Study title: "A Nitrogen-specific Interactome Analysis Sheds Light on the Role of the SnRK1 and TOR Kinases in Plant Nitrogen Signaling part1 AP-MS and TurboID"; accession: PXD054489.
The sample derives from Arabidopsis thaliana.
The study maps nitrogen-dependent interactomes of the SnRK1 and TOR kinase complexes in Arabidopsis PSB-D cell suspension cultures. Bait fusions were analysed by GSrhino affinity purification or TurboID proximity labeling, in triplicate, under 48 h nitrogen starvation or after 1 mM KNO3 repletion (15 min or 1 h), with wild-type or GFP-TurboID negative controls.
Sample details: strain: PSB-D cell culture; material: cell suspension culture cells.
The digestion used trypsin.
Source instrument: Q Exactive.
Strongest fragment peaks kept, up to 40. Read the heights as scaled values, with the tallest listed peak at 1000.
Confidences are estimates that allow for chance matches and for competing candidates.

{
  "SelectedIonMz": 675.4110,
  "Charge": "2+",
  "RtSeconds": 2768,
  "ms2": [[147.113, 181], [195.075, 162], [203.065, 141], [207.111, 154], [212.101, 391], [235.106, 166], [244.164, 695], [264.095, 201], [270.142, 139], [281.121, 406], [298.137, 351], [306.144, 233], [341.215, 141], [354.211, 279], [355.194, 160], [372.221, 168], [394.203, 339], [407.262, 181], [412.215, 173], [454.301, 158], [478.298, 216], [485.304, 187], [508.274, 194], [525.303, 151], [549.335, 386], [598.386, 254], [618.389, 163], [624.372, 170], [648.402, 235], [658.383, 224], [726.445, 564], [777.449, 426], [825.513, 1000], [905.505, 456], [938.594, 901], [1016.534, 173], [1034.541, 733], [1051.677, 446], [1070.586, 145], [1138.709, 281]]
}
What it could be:
* NPSLLVQLLQPK	99%
PTMs: none; Formula: C62H108N16O17; Calculated mass: 1348.8078 Da; Mass error: -0.3 ppm; Share of listed intensity explained: 62%; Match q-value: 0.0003; From protein: Heat stress transcription factor A-8 (HSFA8, Q9S7U5); Location: 194-205; Protein's organism: Arabidopsis thaliana
Fragment annotation: y7 at 825.513, y8 at 938.594, y2 at 244.164, y6 at 726.445, y9 at 1051.677, b3-H2O at 281.121, b2 at 212.101, b4-H2O at 394.203, y10 at 1138.709, y3-H2O at 354.211, y5 at 598.386, b5-NH3 at 508.274, y4 at 485.304, y1 at 147.113, b4 at 412.215, b6 at 624.372, y3 at 372.221, y11 2+ at 618.389, b2-NH3 at 195.075, y3-NH3 at 355.194, LLVQ internal at 454.301, b5 at 525.303, LVQ internal at 341.215
Looks chimeric with: DSIEQEVAAFIK (2+, m/z 675.35): b2 at 203.065, y3 at 407.262, y4 at 478.298, y5 at 549.335, y6 at 648.402, y7 at 777.449, y8 at 905.505, y9 at 1034.541